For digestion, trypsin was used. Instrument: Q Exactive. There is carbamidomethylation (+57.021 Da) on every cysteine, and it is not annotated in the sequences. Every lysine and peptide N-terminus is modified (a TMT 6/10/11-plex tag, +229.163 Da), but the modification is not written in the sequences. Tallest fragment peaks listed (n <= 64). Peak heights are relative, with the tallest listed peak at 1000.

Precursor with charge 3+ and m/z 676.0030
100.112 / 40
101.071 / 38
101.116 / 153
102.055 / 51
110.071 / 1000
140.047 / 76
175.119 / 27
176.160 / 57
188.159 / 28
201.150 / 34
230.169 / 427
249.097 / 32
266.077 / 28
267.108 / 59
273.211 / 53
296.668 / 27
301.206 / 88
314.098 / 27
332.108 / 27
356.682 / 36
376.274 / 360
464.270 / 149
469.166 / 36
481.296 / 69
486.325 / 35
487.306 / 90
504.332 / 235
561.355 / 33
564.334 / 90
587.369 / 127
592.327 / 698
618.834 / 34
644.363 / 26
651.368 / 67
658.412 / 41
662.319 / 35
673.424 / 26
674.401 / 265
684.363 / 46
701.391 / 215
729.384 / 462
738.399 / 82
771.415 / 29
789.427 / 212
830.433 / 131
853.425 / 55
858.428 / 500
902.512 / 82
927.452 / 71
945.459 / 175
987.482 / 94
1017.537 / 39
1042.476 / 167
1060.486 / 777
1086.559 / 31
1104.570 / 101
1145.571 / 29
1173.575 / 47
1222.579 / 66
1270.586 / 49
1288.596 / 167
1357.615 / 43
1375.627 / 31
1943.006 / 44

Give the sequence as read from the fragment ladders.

For precursor m/z 676.0030 and charge 3+: neutral mass 2024.987 Da.

y series (read from the C-terminus; start 19.018, water plus a proton):
y1 376.274: +357.256 = K(+229.16)
y2 504.332: +128.058 = Q
y3 651.368: +147.036 = M(+15.99)
y4 738.399: +87.031 = S
y5 853.425: +115.026 = D
MH+ exceeds the last y ion by 1172.57, corresponding to a gap of unknown composition

b series | from N-terminus | start H+ (1.007):
b1 301.206: +300.199 = A with the terminal +229.16
b2 464.270: +163.064 = Y
b3 592.327: +128.057 = Q
b4 729.384: +137.057 = H
b5 858.428: +129.044 = E
b6 945.459: +87.031 = S
b7 1060.486: +115.027 = D
b8 1173.575: +113.089 = L/I
b9 1288.596: +115.021 = D
b10 1375.627: +87.031 = S
MH+ minus water minus the last b ion: 632.36 = a gap of unknown composition

Answer: the peptide is AYQHESDLDSM(ox)QK, with calculated mass 2024.988 Da. Caveat: nothing in these steps tells L from I.

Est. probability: 0.99
Annotated peaks:
ion	m/z
Imm-H	110.071
b7	1060.486
b3	592.327
b5	858.428
b4	729.384
cleaved tag	230.169
y1	376.274
y4-CH4SO	674.401
y2	504.332
a4	701.391
y5-CH4SO	789.427
b6	945.459
b9	1288.596
b7-H2O	1042.476
b2	464.270
a5	830.433
y3-CH4SO	587.369
y8-CH4SO	1104.570
y2-NH3	487.306
a3	564.334
b1	301.206
y6-CH4SO	902.512
y4	738.399
b6-H2O	927.452
y3	651.368
internal HE	267.108
y5	853.425
a1	273.211
Imm-E	102.055
b9-H2O	1270.586
b8	1173.575
b10-H2O	1357.615
y7-CH4SO	1017.537
Imm-Q	101.071
b4-NH3²⁺	356.682
internal HESD	469.166
y2-H2O	486.325
internal HE-H2O	249.097
b10	1375.627
a8	1145.571
internal ESD	332.108
internal ESD-H2O	314.098